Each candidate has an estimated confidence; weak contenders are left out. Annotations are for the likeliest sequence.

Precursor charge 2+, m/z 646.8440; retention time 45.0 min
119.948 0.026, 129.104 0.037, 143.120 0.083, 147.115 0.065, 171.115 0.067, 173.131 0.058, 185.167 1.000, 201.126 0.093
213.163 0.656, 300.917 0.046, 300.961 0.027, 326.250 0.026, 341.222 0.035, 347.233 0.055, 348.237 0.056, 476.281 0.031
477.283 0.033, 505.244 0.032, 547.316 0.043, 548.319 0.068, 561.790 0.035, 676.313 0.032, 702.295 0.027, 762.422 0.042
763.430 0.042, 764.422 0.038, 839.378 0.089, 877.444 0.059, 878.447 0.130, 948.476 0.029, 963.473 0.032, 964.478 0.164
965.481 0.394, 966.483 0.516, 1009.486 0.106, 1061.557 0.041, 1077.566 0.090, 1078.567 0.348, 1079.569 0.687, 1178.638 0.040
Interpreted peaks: 147.115 y1, 676.313 y5, 839.378 y6, 1009.486 y8, 505.244 y8++, 561.790 y9++, 171.115 b2, 341.222 b4, 129.104 y1-H2O, 143.120 a2
Hits:
#1 GLLGLYDNYHK - 0.90
Elemental formula: C60H89N15O17; Calculated mass: 1291.6561 Da; Cleavages seen: 6 of 10; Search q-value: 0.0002; Taxon: Carnobacterium divergens

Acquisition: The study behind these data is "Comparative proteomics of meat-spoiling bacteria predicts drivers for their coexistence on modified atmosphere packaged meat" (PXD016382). The proteins had been digested by trypsin. Mass spectrometer Q Exactive HF-X, fragmentation HCD.